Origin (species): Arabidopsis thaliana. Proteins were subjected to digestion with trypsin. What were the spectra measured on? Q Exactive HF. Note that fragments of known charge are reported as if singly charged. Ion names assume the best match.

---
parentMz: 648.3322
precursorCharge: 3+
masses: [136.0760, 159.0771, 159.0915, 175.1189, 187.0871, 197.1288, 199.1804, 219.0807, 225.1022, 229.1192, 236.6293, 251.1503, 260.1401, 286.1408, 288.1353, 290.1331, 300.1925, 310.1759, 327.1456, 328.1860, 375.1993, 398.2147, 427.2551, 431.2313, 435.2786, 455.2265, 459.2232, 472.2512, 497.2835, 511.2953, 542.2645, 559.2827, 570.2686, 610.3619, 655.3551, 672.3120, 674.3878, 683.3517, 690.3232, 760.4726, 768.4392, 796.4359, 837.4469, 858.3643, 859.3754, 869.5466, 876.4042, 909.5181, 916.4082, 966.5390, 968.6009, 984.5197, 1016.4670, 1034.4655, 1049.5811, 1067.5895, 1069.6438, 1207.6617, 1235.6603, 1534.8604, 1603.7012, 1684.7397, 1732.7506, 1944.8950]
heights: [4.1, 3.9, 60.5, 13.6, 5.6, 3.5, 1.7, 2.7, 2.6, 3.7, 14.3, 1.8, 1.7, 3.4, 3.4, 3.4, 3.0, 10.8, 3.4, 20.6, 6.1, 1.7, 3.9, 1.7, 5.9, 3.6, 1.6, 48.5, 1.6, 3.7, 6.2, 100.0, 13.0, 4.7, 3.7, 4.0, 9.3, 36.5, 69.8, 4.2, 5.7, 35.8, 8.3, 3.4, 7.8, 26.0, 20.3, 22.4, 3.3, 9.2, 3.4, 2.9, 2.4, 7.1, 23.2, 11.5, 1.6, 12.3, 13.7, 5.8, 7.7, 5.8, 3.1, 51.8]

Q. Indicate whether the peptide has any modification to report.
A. No.

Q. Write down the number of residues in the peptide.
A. The peptide has 17 residues.

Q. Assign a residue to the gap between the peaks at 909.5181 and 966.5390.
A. Gap: 57.0209 | Match: glycine (G) | Residue mass: 57.0215

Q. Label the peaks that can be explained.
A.
175.1189 y1
375.1993 y3
472.2512 y4
236.6293 y4++
559.2827 y5
690.3232 y6
876.4042 y7
1034.4655 y9
286.1408 b3
570.2686 b5
683.3517 b6
796.4359 b7
909.5181 b8
966.5390 b9
1067.5895 b10
455.2265 y4-NH3
672.3120 y6-H2O
859.3754 y7-NH3
1016.4670 y9-H2O
1049.5811 b10-H2O
1235.6603 b11-H2O
159.0771 a2
655.3551 a6
768.4392 a7
219.0807 int. MS
251.1503 int. HL
260.1401 int. TW-CO
288.1353 int. TW
497.2835 int. VFHL
159.0915 W immonium

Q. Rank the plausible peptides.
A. ADVFHLIIGTWMSPAER [very high, 99%]

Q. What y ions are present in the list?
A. y1, y3, y4, y5, y6, y7 and y9.

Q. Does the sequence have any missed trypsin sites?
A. Zero missed sites.

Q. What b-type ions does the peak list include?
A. b3, b5, b6, b7, b8, b9 and b10.